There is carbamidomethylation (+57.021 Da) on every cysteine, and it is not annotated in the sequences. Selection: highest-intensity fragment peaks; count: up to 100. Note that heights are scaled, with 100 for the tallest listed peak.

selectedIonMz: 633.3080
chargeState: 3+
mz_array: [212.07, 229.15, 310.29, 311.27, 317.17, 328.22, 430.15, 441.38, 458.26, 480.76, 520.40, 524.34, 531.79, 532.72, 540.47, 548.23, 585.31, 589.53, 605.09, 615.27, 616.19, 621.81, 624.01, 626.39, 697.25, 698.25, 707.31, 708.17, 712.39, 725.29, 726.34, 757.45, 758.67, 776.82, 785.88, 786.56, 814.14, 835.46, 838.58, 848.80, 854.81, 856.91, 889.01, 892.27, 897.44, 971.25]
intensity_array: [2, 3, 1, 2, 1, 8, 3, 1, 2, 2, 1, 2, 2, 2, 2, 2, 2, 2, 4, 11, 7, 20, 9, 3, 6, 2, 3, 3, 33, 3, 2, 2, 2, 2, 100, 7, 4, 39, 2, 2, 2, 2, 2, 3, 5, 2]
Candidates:
  NNVFFNSDFDSIFR(+10.01)R(+10.01) (very high, 99%)
Molecular formula: C73[13C]12H120N16[15N]8O25 | Calculated mass: 1896.9022 Da | Explained intensity: 57% | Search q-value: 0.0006 | Taxon: Staphylococcus aureus
Annotated peaks: {"y12++": 785.88, "y13++": 835.46, "y11++": 712.39, "b3+": 328.22, "b2+": 229.15}

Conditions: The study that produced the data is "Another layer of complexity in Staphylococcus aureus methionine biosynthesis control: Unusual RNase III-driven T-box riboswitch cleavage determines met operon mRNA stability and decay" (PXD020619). Organism of origin: Staphylococcus aureus subsp. aureus str. Newman. Sample conditions: strain: Newman; material: cells; medium: chemically defined medium without methionine; treatment: methionine addition after methionine deprivation; dose: 10 mM methionine. Digestion: trypsin. Fragment m/z values are accurate only to about 0.5.